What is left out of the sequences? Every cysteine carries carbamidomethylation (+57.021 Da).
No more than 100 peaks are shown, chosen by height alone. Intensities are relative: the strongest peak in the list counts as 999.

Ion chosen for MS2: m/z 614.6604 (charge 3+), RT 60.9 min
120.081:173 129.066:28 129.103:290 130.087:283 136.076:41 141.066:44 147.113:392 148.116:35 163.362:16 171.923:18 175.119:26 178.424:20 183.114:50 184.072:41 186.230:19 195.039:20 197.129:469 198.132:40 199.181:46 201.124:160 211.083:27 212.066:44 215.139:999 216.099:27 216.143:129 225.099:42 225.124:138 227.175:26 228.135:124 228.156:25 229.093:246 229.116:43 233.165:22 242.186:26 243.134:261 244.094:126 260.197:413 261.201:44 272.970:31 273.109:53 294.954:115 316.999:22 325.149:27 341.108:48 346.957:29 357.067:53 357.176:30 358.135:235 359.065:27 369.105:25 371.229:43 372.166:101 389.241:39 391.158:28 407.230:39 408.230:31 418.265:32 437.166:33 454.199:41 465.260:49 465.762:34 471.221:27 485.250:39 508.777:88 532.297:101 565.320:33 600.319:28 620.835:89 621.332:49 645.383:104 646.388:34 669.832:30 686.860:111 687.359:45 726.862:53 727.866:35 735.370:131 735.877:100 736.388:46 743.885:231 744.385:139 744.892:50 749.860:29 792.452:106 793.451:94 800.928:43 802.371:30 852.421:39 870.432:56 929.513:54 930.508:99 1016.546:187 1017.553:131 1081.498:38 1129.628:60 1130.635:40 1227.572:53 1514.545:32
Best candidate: ELINNELSHFLE[Methyl]EIK
Confidence: 0.90
Modified residues: methylation on E12 | Elemental formula: C83H132N20O27 | Calculated monoisotopic mass: 1840.9571 Da | Observed mass: 1840.959 Da | Residues whose order the peaks leave open: E1-L2, N5-E6
Fragment annotation: immonium F (120.081), y1-H2O (129.103), y1-NH3 (130.087), y1 (147.113), y1 13C (148.116), internal LS-H2O (183.114), internal LI-CO (199.181), internal LS (201.124), a2 (215.139), internal NE-CO (216.099), a2 13C (216.143), internal SH (225.099), b2-H2O (225.124), internal LI (227.175), internal IN (228.135), internal NN (229.093), y2-H2O (242.186), b2 (243.134), internal NE (244.094), y2 (260.197), y2 13C (261.201), internal E[Methyl]E (273.109), internal NEL (357.176), internal NNE (358.135), y3-H2O (371.229), internal SHF (372.166), y3 (389.241), y7++ (465.260), y7++ 13C (465.762), internal INNE (471.221), internal LSHF (485.250), y8++ (508.777), y4 (532.297), y9++ (565.320), y10-H2O++ (620.835), y10-H2O++ 13C (621.332), y5 (645.383), y5 13C (646.388), y11++ (686.860), y11++ 13C (687.359), y12-NH3++ (735.370), y12-NH3++ 13C (735.877), y12++ (743.885), y12++ 13C (744.385), y12++ 13C2 (744.892), y6 (792.452), y6 13C (793.451), y7 (929.513), y8 (1016.546), y8 13C (1017.553), y9 (1129.628), y9 13C (1130.635)

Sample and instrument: Species in the dataset: Homo sapiens and Mus musculus. Experimental condition: material: cerebrospinal fluid extracellular vesicles; extract: phosphatidylserine affinity capture (MagCapture), in-gel digestion. The digestion used trypsin. Run on Q Exactive HF, fragmented with HCD.